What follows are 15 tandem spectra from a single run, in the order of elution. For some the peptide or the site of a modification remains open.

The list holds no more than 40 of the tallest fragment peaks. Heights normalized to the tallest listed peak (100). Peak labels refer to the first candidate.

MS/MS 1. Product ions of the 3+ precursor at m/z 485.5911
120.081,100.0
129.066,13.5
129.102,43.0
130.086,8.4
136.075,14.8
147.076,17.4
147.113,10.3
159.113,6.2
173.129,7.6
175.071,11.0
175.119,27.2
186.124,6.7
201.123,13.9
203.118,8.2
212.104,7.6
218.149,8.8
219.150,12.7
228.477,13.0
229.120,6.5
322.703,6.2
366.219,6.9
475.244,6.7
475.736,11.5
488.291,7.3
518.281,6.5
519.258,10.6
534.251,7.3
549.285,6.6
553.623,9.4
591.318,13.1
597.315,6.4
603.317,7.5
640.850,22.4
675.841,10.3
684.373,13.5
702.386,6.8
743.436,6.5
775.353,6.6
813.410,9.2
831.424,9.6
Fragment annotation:
147.113: y1 +K
218.149: y2 +A
591.318: y10 2+
640.850: y11 2+ +V
684.373: y12 2+ +S
175.071: b2 +SS
129.102: y1-H2O
130.086: y1-NH3
201.123: y2-NH3
518.281: y9-NH3 2+
147.076: a2
Rank 1: SSVEREVAEHLAK [90%]

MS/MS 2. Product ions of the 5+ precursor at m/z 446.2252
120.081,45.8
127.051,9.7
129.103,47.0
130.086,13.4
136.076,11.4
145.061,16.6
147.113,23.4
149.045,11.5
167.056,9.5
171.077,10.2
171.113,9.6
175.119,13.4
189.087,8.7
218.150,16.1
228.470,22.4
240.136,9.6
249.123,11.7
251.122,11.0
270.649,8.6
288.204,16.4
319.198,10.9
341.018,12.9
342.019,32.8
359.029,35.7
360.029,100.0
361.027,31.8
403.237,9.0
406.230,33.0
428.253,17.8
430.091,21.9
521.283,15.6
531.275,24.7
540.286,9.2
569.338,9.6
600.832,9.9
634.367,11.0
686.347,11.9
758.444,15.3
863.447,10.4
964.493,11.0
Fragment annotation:
147.113: y1 +K
218.150: y2 +A
319.198: y3 +T
406.230: y4 +S
758.444: y8
600.832: y12 2+
145.061: b2 +GS
129.103: y1-H2O
130.086: y1-NH3
127.051: b2-H2O
240.136: APA internal
120.081: Imm-F
Rank 1: GSEFMFEKAPAHHPAAISTAK [90%]

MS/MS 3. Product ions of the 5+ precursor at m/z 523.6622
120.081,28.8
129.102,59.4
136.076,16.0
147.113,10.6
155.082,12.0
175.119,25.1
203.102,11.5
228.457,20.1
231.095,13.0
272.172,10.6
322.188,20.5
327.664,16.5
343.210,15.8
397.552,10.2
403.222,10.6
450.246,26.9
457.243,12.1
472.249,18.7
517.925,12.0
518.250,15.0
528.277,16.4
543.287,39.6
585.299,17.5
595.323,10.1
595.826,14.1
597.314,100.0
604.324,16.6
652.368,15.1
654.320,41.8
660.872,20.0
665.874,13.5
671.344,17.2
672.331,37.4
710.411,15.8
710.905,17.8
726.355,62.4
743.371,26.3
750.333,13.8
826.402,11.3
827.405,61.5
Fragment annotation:
175.119: y1 +R
750.333: y7
726.355: y13-H2O 2+
Rank 1: QAEPEEKVPHLIDHQISSGENTR [60%]
Likely interfering peptide: KDRLALSQAHSLVQAEAPR/4 at m/z 523.29, with y2 272.172, y3 343.210, y4 472.249, y5 543.287, y6 671.344

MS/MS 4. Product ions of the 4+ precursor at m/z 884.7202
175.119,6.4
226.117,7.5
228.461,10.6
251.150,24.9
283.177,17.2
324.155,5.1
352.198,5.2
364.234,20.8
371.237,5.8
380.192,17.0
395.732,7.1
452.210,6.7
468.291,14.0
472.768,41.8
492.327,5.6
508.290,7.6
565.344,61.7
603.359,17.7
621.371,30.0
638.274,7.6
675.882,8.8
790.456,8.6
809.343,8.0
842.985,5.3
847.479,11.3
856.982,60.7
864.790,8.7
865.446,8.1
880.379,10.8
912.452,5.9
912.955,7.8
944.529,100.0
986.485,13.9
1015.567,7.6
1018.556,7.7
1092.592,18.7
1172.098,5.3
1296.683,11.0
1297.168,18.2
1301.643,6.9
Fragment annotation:
175.119: y1 +R
371.237: y3 +PV
468.291: y4 +P
565.344: y5 +P
283.177: y5 2+
790.456: y7 +PQ
395.732: y7 2+
847.479: y8 +G
944.529: y9 +P
472.768: y9 2+
1015.567: y10 +A
508.290: y10 2+
912.452: y18 2+
251.150: b2 +LH
364.234: b3 +L
492.327: b4 +K
621.371: b5 +E
675.882: b12 2+
856.982: b16 2+
1018.556: b19 2+ +PPE
864.790: b25 3+
603.359: b5-H2O
226.117: QP internal
324.155: EPP internal
380.192: PGPQ internal
452.210: PPEQ internal
638.274: PPEQAD internal
912.955: y18 2+ M+1
Rank 1: LHLKEPPPPGRQPPPAPPEQADGNAPGPQPPPVR [90%]

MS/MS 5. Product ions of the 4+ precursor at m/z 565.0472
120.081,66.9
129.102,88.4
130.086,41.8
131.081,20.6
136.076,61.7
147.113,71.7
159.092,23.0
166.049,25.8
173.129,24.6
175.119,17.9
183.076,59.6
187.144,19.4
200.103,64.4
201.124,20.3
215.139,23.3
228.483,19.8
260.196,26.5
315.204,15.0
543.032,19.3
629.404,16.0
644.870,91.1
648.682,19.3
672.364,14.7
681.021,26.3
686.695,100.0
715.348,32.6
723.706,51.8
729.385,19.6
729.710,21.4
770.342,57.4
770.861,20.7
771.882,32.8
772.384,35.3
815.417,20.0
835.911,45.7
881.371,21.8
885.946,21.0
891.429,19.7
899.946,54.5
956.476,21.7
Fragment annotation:
147.113: y1 +K
260.196: y2 +I
629.404: y5 +IQQ
315.204: y5 2+
644.870: y10 2+
648.682: y16 3+
686.695: y17 3+ +N
729.385: y18 3+ +Q
200.103: b2 +AQ
129.102: y1-H2O
130.086: y1-NH3
183.076: b2-NH3
120.081: Imm-F
Rank 1: AQNGRTPEDERNLFIQQIK [90%]

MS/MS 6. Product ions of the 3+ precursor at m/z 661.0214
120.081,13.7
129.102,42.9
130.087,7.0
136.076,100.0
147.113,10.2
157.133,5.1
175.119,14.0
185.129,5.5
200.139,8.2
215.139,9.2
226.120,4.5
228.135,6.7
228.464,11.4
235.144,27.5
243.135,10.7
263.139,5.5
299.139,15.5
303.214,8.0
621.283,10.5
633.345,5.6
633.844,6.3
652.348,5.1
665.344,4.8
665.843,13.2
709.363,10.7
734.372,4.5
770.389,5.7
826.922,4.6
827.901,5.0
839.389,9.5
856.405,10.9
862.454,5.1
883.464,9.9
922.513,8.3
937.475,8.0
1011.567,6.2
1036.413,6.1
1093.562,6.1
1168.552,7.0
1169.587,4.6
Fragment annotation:
175.119: y1 +R
303.214: y2 +K
839.389: y6
243.135: b2 +IE
1011.567: b9-H2O
709.363: b12-NH3 2+
215.139: a2
136.076: Imm-Y
Rank 1: IEILEKTTTIYEEDKR [90%]

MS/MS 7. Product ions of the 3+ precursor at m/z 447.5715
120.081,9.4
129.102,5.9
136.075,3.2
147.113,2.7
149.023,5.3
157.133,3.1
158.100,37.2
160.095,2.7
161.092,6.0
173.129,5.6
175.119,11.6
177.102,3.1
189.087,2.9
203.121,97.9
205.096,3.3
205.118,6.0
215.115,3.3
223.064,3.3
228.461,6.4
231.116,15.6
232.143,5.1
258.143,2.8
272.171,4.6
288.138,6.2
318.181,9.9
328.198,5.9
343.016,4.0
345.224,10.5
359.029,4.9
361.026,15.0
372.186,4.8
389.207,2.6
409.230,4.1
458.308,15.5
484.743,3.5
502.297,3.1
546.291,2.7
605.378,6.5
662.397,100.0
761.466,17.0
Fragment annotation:
147.113: y1 +K
546.291: y4 +DQR
258.143: b2 +KE
129.102: y1-H2O
389.207: b6-H2O 2+
120.081: Imm-F
136.075: Imm-Y
Rank 1: KEYNFLDQRK [50%]
Likely interfering peptide: MVGFIIGR/2 at m/z 446.76, with y1 175.119, b2 231.116, b3 288.138, y3 345.224, y4 458.308, y5 605.378, y6 662.397, y7 761.466

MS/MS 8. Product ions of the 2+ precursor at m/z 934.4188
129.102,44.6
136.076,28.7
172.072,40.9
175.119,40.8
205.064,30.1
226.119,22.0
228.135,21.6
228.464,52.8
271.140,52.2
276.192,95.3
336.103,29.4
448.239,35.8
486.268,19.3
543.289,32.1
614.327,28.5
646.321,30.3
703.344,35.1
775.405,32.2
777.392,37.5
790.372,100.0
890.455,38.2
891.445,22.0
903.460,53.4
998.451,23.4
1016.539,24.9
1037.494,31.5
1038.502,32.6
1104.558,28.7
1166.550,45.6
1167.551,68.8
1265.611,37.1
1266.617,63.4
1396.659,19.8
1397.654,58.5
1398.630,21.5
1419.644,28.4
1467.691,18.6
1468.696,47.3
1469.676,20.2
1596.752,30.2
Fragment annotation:
486.268: y4
543.289: y5 +G
614.327: y6 +A
1419.644: y13
205.064: b2 +GM(ox)
336.103: b3 +M
129.102: y1-H2O
Rank 1: GM(ox)MIDEADEFVAGPQNK [80%] or GMM(ox)IDEADEFVAGPQNK [10%]

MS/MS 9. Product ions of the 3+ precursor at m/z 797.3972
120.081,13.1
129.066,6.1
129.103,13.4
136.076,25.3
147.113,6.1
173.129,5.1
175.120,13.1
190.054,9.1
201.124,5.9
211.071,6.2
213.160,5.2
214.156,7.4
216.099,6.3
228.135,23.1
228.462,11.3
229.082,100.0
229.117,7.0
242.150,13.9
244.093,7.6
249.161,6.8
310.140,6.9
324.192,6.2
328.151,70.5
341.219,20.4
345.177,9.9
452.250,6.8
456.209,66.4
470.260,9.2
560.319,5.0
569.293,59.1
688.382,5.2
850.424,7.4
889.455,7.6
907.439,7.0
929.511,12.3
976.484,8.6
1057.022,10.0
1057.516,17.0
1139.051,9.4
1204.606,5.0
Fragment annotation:
147.113: y1 +K
929.511: y8
1139.051: y19 2+
201.124: b2 +IS
129.103: y1-H2O
173.129: a2
Rank 1: ISQLQDSWKDMEPQLAEMIK [60%]

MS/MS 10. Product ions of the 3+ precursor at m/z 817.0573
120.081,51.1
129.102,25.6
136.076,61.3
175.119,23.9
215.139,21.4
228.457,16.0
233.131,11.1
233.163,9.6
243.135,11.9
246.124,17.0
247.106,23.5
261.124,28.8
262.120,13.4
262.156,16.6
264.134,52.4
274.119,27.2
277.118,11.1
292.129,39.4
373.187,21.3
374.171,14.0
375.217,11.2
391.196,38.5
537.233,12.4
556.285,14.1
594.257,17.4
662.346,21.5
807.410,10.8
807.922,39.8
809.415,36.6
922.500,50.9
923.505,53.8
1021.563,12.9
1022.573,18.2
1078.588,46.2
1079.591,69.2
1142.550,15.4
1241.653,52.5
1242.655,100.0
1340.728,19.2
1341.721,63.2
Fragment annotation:
1142.550: y10
243.135: b2 +EL
129.102: y1-H2O
215.139: a2
120.081: Imm-F
Rank 1: ELFESSLCGDLLNEVQASEHTK [60%]
Likely interfering peptide: QYVYGVLFSLAESR/2 at m/z 816.42, with y1 175.119, b2 292.129, b3 391.196, y6 662.346, y7 809.415, y8 922.500, y9 1021.563, y10 1078.588, b11 1241.653, y12 1340.728

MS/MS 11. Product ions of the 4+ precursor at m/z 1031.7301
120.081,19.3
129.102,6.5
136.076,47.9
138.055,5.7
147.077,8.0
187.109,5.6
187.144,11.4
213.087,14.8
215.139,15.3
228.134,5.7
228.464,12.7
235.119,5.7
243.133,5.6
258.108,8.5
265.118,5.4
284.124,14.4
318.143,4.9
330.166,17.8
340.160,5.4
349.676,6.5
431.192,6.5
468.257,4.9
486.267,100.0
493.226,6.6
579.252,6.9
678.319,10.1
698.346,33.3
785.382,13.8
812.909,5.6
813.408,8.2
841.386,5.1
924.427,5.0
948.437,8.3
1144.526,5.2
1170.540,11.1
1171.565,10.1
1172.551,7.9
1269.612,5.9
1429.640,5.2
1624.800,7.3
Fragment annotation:
486.267: y5
698.346: y7 +PD
349.676: y7 2+
785.382: y8 +S
948.437: y9 +Y
129.102: y1-H2O
187.144: TL-CO internal
213.087: PD internal
215.139: TL internal
228.134: IN internal
235.119: PH internal
243.133: EI internal
265.118: YT internal
284.124: PDA internal
330.166: TLD internal
340.160: PGNA internal
431.192: PDAF internal
493.226: YTLD internal
579.252: PHESQ internal
678.319: PHESQV internal
120.081: Imm-F
136.076: Imm-Y
Rank 1: CKEINISFIPHESQVYTLDVPDAFYYCYSPDPGNAK [60%]

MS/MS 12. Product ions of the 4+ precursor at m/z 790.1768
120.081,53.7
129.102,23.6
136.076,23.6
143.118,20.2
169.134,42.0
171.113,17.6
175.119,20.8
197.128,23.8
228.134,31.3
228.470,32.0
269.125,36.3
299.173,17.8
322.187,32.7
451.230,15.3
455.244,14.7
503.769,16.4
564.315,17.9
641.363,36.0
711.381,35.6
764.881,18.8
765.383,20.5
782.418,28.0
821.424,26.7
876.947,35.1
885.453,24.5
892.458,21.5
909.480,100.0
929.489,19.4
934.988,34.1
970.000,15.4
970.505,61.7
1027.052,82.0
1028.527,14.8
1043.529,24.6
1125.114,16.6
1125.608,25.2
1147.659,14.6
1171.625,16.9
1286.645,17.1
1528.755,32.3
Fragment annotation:
175.119: y1 +R
322.187: y2 +F
451.230: y3 +E
564.315: y4 +L
711.381: y5 +F
782.418: y6 +A
929.489: y7 +F
1043.529: y8 +N
1171.625: y9 +K
1286.645: y10 +D
1528.755: y12 +NQ
764.881: y12 2+
821.424: y13 2+ +I
885.453: y14 2+ +Q
934.988: y15 2+ +V
970.505: y16 2+ +A
1027.052: y17 2+ +L
1125.114: y19 2+ +PV
171.113: b2 +LG
228.134: b3 +G
641.363: b7
909.480: b10 +PGN
876.947: y14-NH3 2+
892.458: b10-NH3
143.118: a2
169.134: PV-CO internal
197.128: PV internal
269.125: PGN internal
299.173: AVQ internal
120.081: Imm-F
765.383: y12 2+ M+1
1125.608: y19 2+ M+1
Rank 1: LGGLTQAPGNPVLAVQINQDKNFAFLEFR [99%]

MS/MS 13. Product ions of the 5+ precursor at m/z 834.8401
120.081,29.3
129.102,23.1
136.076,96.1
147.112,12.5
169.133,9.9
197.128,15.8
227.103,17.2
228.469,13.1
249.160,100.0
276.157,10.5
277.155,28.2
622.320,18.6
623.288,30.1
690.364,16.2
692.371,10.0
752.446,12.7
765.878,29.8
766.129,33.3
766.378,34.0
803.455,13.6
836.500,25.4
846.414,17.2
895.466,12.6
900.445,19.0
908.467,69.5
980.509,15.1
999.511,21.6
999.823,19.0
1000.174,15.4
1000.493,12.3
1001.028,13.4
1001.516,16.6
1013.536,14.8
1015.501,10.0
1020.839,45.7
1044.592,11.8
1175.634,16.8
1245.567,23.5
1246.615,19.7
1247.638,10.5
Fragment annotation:
147.112: y1 +K
622.320: y5
846.414: y15 2+
1001.028: y18 2+ +PVL
900.445: b9
1013.536: b10 +I
980.509: b19 2+
129.102: y1-H2O
120.081: Imm-F
136.076: Imm-Y
Rank 1: LPGISETAMIFAGVDVTKEPIPVLPTVHYNMGGIPTNYK [60%]
Likely interfering peptide: YLPELM(ox)AEKDSLDPSFTHAMQLLTAEIEK/4 at m/z 834.92, with y2 276.157, b2 277.155, y6 690.364, y7 803.455, y9 1044.592, y10 1175.634

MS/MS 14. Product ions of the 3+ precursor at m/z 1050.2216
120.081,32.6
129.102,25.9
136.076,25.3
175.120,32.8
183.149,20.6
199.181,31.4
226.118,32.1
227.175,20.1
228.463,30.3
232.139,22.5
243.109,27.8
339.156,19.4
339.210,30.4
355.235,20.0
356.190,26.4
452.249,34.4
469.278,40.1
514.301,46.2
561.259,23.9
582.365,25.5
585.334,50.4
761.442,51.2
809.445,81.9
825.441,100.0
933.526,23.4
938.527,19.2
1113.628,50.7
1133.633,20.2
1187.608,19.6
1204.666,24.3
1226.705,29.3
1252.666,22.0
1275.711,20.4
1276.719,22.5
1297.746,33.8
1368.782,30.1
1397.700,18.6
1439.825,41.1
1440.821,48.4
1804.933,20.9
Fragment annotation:
175.120: y1 +R
232.139: y2 +G
825.441: y7
1804.933: y16
1397.700: y25 2+
227.175: b2 +LL
355.235: b3 +Q
469.278: b4 +N
582.365: b5 +I
938.527: b9
356.190: y6-NH3 2+
761.442: y7-CH4SO
1204.666: y11-CH4SO
452.249: b4-NH3
199.181: a2
120.081: Imm-F
Rank 1: LLQNILDAGFQMPTPIQMQAIPVM(ox)LHGR [40%] or LLQNILDAGFQM(ox)PTPIQMQAIPVMLHGR [35%] or LLQNILDAGFQMPTPIQM(ox)QAIPVMLHGR [15%]

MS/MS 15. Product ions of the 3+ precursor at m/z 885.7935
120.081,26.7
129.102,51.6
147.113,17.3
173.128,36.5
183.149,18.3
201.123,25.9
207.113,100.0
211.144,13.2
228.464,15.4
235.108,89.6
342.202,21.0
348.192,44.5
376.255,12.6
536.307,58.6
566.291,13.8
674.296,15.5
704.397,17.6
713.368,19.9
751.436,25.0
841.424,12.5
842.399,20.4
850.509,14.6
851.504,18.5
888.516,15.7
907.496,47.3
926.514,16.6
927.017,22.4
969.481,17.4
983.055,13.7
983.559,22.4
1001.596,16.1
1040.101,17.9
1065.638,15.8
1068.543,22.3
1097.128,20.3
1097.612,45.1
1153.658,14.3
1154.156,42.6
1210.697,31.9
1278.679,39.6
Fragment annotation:
147.113: y1 +K
566.291: y5
713.368: y6 +F
841.424: y7 +Q
969.481: y8 +Q
1068.543: y9 +V
1278.679: y11 +PI
907.496: y16 2+
674.296: b7
842.399: b9 +PA
129.102: y1-H2O
342.202: LLD internal
536.307: PPLLD internal
120.081: Imm-F
Rank 1: TTAEDGVPAPPLLDPIVQQFGQFSK [90%]
Likely interfering peptide: SFLLDLLNATGKDSLTLVFVETKK/3 at m/z 884.83, with b2 235.108, b3 348.192, y3 376.255, y6 751.436, y7 850.509

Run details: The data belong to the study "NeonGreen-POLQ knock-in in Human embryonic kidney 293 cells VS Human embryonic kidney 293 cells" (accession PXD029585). The analysed material came from Homo sapiens. Experimental condition: strain: HEK-293T; material: nuclear extract; extract: mNeonGreen-Trap immunoprecipitation. Proteins were proteolysed with trypsin. The instrument was Orbitrap Exploris 480, and the fragmentation method was HCD.